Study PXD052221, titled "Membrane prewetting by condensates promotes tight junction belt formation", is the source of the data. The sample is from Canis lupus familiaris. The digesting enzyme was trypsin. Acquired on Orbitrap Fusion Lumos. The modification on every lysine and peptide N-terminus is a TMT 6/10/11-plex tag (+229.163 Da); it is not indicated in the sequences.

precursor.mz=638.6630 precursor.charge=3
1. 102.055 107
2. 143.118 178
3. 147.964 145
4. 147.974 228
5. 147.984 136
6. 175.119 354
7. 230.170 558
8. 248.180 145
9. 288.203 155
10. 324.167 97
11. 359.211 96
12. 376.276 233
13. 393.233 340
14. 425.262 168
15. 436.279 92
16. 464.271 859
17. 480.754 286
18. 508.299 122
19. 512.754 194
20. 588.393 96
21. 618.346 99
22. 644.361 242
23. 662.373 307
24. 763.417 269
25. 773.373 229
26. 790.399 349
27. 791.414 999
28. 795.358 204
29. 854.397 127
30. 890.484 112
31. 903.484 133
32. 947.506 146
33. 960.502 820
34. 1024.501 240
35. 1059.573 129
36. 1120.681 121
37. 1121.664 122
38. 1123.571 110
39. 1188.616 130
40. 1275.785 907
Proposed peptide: YAPTEVGLHEM[Dioxidation]HIR (confidence 85%)
Modifications: dioxidation on M11 | Chemical formula: C81[13C]4H133N22[15N]O25S | Calculated mass: 1912.9668 Da | Intensity explained: 52% | Protein match: Filamin B (FLNB, A0A8C0PEU4) | Taxon: Canis lupus
What each peak is: 102.055 E immonium, 175.119 y1+, 230.170 tag ion, 288.203 y2+, 393.233 b1+, 425.262 y3+, 436.279 a2+, 464.271 b2+, 512.754 y8++, 644.361 b4-H2O+, 662.373 b4+, 763.417 a5+, 791.414 b5+, 854.397 y6+, 890.484 b6+, 947.506 b7+, 1024.501 y8+, 1123.571 y9+